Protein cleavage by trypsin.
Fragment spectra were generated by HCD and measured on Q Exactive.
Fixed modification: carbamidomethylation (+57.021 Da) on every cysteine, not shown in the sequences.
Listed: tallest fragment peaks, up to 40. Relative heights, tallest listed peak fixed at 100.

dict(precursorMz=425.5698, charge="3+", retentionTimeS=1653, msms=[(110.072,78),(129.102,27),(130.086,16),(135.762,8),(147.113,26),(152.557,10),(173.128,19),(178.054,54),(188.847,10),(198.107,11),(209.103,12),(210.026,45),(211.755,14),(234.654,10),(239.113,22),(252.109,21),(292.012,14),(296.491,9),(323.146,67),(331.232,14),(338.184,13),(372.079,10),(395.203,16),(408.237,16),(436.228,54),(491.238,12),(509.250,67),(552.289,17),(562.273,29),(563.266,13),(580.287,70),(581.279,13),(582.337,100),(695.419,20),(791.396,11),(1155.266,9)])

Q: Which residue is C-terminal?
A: Lysine (K).

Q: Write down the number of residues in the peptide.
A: Number of residues: 13.

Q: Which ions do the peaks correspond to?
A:
147.11 y_1
331.23 y_3
234.65 y_4++
582.34 y_6
695.42 y_7
239.11 b_2
338.18 b_3
395.20 b_4
198.11 b_4++
509.25 b_5
580.29 b_6
129.10 y_1-H2O
130.09 y_1-NH3
491.24 b_5-H2O
562.27 b_6-H2O
563.27 b_6-NH3
552.29 a_6
209.10 int(HA)
252.11 int(GGH)
323.15 int(GGHA)
110.07 immonium H

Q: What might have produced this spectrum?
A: HTVGNALGGHAIK 99%

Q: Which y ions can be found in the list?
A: y1, y3, y4, y6 and y7.

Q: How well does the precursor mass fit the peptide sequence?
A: From the calculated m/z, 425.5703, an error of -1.2 ppm follows.

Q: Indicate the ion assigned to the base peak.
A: m/z 582.337 corresponds to y_6, i.e. the last 6 residues (GGHAIK), charge 1+.

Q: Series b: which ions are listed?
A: b2, b3, b4, b5 and b6.